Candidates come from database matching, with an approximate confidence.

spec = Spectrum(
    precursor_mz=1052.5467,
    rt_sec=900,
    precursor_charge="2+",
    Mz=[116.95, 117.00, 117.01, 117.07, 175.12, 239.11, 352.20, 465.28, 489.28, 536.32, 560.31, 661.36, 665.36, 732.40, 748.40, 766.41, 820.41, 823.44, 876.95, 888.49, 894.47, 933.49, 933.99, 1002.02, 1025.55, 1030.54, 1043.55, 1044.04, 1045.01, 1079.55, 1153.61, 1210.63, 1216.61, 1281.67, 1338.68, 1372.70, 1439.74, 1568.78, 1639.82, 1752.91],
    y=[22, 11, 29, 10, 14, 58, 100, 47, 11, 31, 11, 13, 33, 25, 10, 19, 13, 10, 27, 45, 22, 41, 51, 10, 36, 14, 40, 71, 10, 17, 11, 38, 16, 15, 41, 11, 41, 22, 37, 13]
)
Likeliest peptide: THLIAETGAGQHGVATATAAAR, 99%
Modifications: none
Calculated mass: 2103.0821 Da
Mass error: -1.6 ppm
Explained intensity: 91%
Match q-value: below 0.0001
Observed mass: 2103.079 Da
Order taken from the database: G13-V14, T18-A21
Matched peaks: y1 at 175.12 | b2 at 239.11 | b3 at 352.20 | b4 at 465.28 | y5 at 489.28 | b5 at 536.32 | y6 at 560.31 | y7 at 661.36 | b6 at 665.36 | y8 at 732.40 | b7-H2O at 748.40 | b7 at 766.41 | y18 2+ at 820.41 | b8 at 823.44 | y19 2+ at 876.95 | y10 at 888.49 | b9 at 894.47 | y20 2+ at 933.49 | y20 2+ isotope at 933.99 | y21 2+ at 1002.02 | y11 at 1025.55 | parent-H2O 2+ at 1043.55 | parent-NH3 2+ at 1044.04 | b11 at 1079.55 | y12 at 1153.61 | y13 at 1210.63 | b12 at 1216.61 | y14 at 1281.67 | y15 at 1338.68 | b14 at 1372.70 | y16 at 1439.74 | y17 at 1568.78 | y18 at 1639.82 | y19 at 1752.91

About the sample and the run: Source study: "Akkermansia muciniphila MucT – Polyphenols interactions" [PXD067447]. The sample material stems from Akkermansia muciniphila ATCC BAA-835. Conditions of this sample: strain: MucT (ATCC BAA-835); material: cells; medium: basal medium; treatment: vehicle control; time: 21 h. Digestion was done with trypsin. MS2 spectra: HCD, acquired on Orbitrap Exploris 480.